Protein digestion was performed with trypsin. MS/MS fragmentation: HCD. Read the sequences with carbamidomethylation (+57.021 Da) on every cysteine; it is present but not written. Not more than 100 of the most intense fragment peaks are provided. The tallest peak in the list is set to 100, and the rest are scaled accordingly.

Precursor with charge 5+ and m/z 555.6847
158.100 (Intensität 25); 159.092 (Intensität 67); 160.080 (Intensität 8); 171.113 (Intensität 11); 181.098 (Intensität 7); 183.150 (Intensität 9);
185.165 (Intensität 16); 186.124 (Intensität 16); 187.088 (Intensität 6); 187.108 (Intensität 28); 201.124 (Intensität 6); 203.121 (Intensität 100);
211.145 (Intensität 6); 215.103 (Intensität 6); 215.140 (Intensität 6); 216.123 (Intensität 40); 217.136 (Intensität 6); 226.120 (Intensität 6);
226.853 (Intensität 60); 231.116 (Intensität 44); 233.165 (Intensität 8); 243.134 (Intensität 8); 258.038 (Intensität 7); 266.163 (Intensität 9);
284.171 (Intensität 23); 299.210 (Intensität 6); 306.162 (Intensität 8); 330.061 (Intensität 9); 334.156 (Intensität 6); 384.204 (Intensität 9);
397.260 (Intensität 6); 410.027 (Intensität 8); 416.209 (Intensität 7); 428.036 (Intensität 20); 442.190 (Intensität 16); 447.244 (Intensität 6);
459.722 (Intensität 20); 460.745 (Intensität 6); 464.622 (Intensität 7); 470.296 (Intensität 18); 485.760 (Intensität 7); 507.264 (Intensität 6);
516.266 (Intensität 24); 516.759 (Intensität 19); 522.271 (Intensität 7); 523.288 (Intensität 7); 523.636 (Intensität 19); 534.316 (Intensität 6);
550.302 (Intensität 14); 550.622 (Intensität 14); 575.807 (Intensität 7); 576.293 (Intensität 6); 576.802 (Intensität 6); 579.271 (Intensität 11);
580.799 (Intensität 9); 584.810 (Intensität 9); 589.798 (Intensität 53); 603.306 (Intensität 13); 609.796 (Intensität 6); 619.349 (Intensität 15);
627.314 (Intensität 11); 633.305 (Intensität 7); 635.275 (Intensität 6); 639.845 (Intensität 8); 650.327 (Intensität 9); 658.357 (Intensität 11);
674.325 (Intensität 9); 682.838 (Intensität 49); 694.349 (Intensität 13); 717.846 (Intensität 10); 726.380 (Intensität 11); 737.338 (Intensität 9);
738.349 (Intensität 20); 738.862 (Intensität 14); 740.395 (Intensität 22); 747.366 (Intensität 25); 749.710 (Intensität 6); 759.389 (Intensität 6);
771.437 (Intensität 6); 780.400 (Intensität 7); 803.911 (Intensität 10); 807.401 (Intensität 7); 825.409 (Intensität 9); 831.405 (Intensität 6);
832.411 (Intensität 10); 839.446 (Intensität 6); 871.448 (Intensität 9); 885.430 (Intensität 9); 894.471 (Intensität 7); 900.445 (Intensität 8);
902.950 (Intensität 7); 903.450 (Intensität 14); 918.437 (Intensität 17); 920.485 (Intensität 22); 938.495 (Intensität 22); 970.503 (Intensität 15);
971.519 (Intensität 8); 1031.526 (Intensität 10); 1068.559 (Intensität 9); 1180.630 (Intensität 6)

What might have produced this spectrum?
MVLGKPQTDPTLEWFLSHCHIHK, 99%

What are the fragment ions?
mz,ion
284.171,y2+
397.260,y3+
534.316,y4+
694.349,y5+
831.405,y6+
416.209,y6++
918.437,y7+
459.722,y7++
1031.526,y8+
516.266,y8++
589.798,y9++
682.838,y10++
747.366,y11++
803.911,y12++
902.950,y14++
674.325,y16+++
231.116,b2+
970.503,b9+
485.760,b9++
584.810,b11++
266.163,y2-H2O+
507.264,y8-H2O++
580.799,y9-H2O++
738.349,y11-H2O++
575.807,b11-H2O++
576.293,b11-NH3++
920.485,b16-NH3++
203.121,a2+
171.113,internal LG
186.124,internal GK
201.124,internal LS
215.140,internal TL
226.120,internal PQ
243.134,internal LE
299.210,internal LGK
306.162,internal WF-CO
334.156,internal WF
627.314,internal PTLEW
159.092,imm. W
903.450,y14++ M+1

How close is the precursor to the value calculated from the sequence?
m/z calculated: 555.6839. Resulting error: +1.4 ppm.

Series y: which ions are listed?
y2, y3, y4, y5, y6, y7, y8, y9, y10, y11, y12, y14 and y16.

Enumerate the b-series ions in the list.
b2, b9 and b11.